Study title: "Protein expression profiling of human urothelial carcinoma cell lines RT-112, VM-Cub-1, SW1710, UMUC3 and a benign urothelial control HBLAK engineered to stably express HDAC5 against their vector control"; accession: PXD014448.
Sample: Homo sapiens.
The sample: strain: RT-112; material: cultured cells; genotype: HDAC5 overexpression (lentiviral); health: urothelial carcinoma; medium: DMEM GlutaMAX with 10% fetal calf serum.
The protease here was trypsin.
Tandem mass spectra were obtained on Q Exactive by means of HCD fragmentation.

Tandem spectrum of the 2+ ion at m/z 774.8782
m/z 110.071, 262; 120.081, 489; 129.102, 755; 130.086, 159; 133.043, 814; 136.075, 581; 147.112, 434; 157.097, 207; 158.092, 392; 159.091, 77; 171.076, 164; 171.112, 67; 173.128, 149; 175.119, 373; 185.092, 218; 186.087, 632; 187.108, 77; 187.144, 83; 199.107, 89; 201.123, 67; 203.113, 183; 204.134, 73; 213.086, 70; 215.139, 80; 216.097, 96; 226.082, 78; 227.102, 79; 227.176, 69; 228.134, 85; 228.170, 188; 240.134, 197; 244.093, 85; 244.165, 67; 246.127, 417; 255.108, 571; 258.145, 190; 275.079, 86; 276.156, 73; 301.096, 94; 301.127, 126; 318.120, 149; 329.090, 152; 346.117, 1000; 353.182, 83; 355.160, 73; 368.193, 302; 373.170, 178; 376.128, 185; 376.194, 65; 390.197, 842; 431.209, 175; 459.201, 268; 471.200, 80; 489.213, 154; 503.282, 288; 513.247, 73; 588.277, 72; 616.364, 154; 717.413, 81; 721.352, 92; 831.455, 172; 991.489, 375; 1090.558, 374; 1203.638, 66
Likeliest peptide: [Carbamidomethyl]-AGC[Carbamidomethyl]IVC[Carbamidomethyl]NTLINEK (0.70)
Measured neutral mass: 1547.742 Da
Peak assignments:
m/z 110.071, 262 = ?; 120.081, 489 = ?; 129.102, 755 = y1-H2O; 130.086, 159 = y1-NH3; 133.043, 814 = imm(C(cam)); 136.075, 581 = ?; 147.112, 434 = y1; 157.097, 207 = ?; 158.092, 392 = a2; 159.091, 77 = ?; 171.076, 164 = ?; 171.112, 67 = ?; 173.128, 149 = ?; 175.119, 373 = ?; 185.092, 218 = ?; 186.087, 632 = b2; 187.108, 77 = ?; 187.144, 83 = int. TL-CO; 199.107, 89 = ?; 201.123, 67 = ?; 203.113, 183 = ?; 204.134, 73 = ?; 213.086, 70 = ?; 215.139, 80 = int. TL; 216.097, 96 = int. NT; 226.082, 78 = int. NE-H2O; 227.102, 79 = ?; 227.176, 69 = int. LI; 228.134, 85 = int. IN; 228.170, 188 = ?; 240.134, 197 = ?; 244.093, 85 = int. NE; 244.165, 67 = ?; 246.127, 417 = ?; 255.108, 571 = ?; 258.145, 190 = y2-H2O; 275.079, 86 = int. C[Carbamidomethyl]N; 276.156, 73 = y2; 301.096, 94 = ?; 301.127, 126 = ?; 318.120, 149 = a3; 329.090, 152 = ?; 346.117, 1000 = b3; 353.182, 83 = ?; 355.160, 73 = ?; 368.193, 302 = ?; 373.170, 178 = y3-NH3; 376.128, 185 = int. C[Carbamidomethyl]NT; 376.194, 65 = ?; 390.197, 842 = y3; 431.209, 175 = a4; 459.201, 268 = b4; 471.200, 80 = ?; 489.213, 154 = int. C[Carbamidomethyl]NTL; 503.282, 288 = y4; 513.247, 73 = ?; 588.277, 72 = ?; 616.364, 154 = y5; 717.413, 81 = y6; 721.352, 92 = ?; 831.455, 172 = y7; 991.489, 375 = y8; 1090.558, 374 = y9; 1203.638, 66 = y10